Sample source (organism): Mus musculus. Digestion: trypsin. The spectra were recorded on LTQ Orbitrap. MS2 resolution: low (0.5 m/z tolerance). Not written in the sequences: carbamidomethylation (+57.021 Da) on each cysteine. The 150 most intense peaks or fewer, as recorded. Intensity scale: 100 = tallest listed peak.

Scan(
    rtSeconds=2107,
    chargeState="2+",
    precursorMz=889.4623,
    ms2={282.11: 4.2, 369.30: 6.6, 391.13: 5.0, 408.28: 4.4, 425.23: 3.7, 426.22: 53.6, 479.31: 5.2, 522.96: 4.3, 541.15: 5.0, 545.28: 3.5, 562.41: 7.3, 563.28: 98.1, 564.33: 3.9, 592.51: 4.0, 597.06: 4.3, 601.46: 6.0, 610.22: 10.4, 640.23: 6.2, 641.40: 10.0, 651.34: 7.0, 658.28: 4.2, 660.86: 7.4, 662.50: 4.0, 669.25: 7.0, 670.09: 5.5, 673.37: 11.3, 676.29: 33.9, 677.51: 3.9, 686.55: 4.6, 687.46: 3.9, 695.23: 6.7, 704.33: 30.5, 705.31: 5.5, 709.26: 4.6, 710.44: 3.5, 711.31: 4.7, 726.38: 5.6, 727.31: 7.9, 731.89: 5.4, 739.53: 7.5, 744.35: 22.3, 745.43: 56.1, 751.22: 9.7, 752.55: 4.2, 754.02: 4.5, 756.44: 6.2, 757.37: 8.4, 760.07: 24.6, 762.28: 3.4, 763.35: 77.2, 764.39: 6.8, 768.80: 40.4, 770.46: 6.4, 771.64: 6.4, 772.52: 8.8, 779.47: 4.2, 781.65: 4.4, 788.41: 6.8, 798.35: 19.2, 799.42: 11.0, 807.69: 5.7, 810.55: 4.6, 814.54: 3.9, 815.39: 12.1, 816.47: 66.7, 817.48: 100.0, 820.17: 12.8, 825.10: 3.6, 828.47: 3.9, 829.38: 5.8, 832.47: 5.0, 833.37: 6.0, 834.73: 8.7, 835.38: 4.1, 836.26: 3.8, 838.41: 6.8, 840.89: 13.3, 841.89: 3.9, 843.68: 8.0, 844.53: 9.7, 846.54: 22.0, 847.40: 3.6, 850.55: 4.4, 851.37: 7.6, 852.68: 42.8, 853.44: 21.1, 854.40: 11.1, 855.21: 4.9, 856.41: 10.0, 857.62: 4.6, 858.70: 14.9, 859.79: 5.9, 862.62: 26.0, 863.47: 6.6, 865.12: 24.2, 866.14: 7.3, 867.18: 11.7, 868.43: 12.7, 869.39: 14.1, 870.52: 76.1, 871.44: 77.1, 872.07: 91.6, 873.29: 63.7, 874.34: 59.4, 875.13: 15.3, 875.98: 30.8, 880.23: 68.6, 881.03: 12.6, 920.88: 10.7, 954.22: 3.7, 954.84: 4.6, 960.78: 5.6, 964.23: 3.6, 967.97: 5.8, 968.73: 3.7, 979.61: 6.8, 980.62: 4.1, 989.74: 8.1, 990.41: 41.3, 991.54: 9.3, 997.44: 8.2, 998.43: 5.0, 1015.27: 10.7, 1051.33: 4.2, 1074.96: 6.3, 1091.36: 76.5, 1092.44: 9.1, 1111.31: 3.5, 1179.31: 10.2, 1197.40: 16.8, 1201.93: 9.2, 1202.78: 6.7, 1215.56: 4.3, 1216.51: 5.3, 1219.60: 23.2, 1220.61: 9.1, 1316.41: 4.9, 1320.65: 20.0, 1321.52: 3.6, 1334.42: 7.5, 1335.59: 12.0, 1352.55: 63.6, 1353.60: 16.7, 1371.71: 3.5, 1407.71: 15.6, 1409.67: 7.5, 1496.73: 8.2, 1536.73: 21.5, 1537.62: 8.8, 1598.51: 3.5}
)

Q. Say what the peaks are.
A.
m/z 282.11: y2 +TR[Label:13C(6)]
m/z 426.22: y4 +GS
m/z 563.28: y5 +H
m/z 676.29: y6 +L
m/z 763.35: y7 +S
m/z 990.41: y9 +VQ
m/z 1091.36: y10 +T
m/z 1219.60: y11 +Q
m/z 610.22: y11 2+
m/z 1320.65: y12 +T
m/z 1407.71: y13 +S
m/z 704.33: y13 2+
m/z 1536.73: y14 +E
m/z 768.80: y14 2+
m/z 788.41: b7
m/z 1215.56: b11
m/z 1352.55: b12 +H
m/z 1409.67: b13 +G
m/z 1496.73: b14 +S
m/z 545.28: y5-H2O
m/z 658.28: y6-H2O
m/z 541.15: b5-H2O
m/z 669.25: b6-H2O
m/z 869.39: b8-H2O
m/z 997.44: b9-H2O
m/z 1335.59: b12-NH3
m/z 880.23: parent-H2O 2+
m/z 564.33: y5 13C
m/z 764.39: y7 13C
m/z 991.54: y9 13C
m/z 1092.44: y10 13C
m/z 1220.61: y11 13C
m/z 1321.52: y12 13C
m/z 1353.60: b12 13C
m/z 1537.62: y14 13C

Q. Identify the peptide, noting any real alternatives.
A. LQESTQTVQSLHGSTR[Label:13C(6)]
Confidence in the match: 0.99

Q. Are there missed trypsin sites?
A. Zero missed sites.

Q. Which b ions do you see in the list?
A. b7, b11, b12, b13 and b14.

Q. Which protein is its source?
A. Serine/threonine-protein kinase MRCK beta (Cdc42bpb, Q7TT50), residues 461 to 476.